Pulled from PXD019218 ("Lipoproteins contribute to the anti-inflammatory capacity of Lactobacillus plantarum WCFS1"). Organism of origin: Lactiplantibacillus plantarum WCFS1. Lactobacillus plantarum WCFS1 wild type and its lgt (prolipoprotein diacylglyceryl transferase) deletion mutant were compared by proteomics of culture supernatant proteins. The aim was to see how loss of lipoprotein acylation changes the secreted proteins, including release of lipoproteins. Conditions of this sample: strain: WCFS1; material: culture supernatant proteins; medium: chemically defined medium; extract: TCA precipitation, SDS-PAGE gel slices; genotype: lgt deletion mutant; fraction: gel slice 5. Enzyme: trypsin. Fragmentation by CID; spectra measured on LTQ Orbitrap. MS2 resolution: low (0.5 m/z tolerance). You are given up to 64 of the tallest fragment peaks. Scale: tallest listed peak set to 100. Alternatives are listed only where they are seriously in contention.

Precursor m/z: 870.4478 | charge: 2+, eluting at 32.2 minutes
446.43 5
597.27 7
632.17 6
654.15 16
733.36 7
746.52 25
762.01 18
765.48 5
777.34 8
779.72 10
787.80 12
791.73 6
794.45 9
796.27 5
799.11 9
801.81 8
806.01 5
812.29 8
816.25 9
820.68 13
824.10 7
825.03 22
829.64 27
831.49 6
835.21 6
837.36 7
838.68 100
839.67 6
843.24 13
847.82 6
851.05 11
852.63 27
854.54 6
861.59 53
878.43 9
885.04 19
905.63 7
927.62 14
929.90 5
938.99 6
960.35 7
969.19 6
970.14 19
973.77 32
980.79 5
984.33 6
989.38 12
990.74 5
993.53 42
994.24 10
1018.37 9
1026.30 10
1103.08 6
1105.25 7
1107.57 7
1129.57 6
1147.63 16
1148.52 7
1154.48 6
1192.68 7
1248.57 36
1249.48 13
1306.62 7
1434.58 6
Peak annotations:
632.17  b6-H2O
746.52  y13++
787.80  y14-H2O++
861.59  precursor-H2O++
960.35  b9-H2O
989.38  y8
1129.57  y10-H2O
1147.63  y10
1148.52  y10 iso1
1248.57  y11
1249.48  y11 iso1
1434.58  y12
Peptide call: M(ox)TGWTGTNLSWTLKK - very likely
Mods: oxidation on M1
Theoretical neutral mass: 1738.8712 Da
Bonds covered: 5 of 14
Protein's organism: Lactiplantibacillus plantarum